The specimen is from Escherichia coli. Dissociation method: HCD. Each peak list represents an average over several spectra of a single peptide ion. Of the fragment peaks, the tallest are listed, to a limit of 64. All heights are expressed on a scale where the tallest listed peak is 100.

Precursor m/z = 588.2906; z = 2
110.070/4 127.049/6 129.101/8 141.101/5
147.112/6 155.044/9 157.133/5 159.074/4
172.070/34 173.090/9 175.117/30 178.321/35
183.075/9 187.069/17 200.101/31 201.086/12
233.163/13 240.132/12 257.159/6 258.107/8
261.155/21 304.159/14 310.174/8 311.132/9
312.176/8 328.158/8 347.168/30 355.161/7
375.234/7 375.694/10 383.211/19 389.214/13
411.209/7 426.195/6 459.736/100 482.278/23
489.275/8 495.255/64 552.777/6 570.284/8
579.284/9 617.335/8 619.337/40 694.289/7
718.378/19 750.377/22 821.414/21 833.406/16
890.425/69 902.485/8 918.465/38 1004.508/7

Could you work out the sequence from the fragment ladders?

The precursor ion at m/z 588.2906 carries charge 2+, so its neutral mass is 1174.567 Da.

From the C-terminus, the y series, with water plus one proton (19.018) as its origin:
y1 175.117: +156.099 = R
y2 312.176: +137.059 = H
y3 383.211: +71.035 = A
y4 482.278: +99.067 = V
y5 619.337: +137.059 = H
y6 750.377: +131.040 = M
y7 821.414: +71.037 = A
y8 918.465: +97.051 = P
MH+ - last y ion: 257.11 = a gap consistent with A + W, or E + Q

b ladder as read from the N-terminus, with a proton (1.007) as the base:
b ion 187.069: +186.062 = a gap consistent with W, or A + D, or E + G
b ion 258.107: +71.038 = A
b ion 355.161: +97.054 = P
b ion 426.195: +71.034 = A
b ion 694.289: +268.094 = a gap consistent with H + M

From these steps alone: (186.062 Da)APAMHVAHR.

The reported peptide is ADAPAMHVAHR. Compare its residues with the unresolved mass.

The gap of 186.062 is AD, calculated 186.064.
Calculated mass 1174.567 Da; observed 1174.567 Da.

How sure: 99%
Fragment annotation: y1 +R 175.12 | y2 +H 312.18 | y3 +A 383.21 | y4 +V 482.28 | y5 +H 619.34 | y5^2+ 310.17 | y6 +M 750.38 | y6^2+ 375.69 | y7 +A 821.41 | y7^2+ 411.21 | y8 +P 918.47 | y8^2+ 459.74 | y9^2+ +A 495.26 | y10^2+ +D 552.78 | b2 +AD 187.07 | b3 +A 258.11 | b4 +P 355.16 | b5 +A 426.20 | b7 +MH 694.29 | a2 159.07 | precursor-H2O^2+ 579.28 | internal APA 240.13 | immonium H 110.07